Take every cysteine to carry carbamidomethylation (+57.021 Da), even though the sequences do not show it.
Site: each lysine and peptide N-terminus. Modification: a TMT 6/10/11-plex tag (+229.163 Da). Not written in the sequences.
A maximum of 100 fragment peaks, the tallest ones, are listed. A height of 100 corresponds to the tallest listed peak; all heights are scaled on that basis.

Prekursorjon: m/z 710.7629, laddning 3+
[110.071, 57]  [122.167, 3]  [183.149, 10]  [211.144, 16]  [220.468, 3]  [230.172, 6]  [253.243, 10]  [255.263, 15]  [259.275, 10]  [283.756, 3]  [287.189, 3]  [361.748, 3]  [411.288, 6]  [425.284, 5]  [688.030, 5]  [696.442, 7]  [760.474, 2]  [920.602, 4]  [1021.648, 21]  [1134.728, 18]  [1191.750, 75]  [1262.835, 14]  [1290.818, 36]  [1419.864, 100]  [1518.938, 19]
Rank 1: KYVATLGVEVHPLVF
Reliability: very high
Mass error: +0.7 ppm
Intensity explained: 81%
Cleavages seen: 8 of 14
From protein: GTP-binding nuclear protein Ran (Ran, P62827)
Protein's organism: Mus musculus
Measured neutral mass: 2129.267 Da
Cleavage: one end was not made by the enzyme
Order not shown by the fragments: K1-V3, H11-F15
Peak annotations: 425.284 [b3^2 +KYV] | 920.602 [b4 +A] | 1021.648 [b5 +T] | 1134.728 [b6 +L] | 1191.750 [b7 +G] | 1290.818 [b8 +V] | 1419.864 [b9 +E] | 1518.938 [b10 +V] | 183.149 [PL-CO internal] | 211.144 [PL internal] | 110.071 [immonium H] | 230.172 [tag ion]

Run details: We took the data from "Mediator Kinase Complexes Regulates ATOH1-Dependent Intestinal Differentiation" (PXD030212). The material is from Mus musculus. Experimental condition: material: small intestinal organoids. Proteolysis: trypsin. Instrument used: Orbitrap Exploris 480.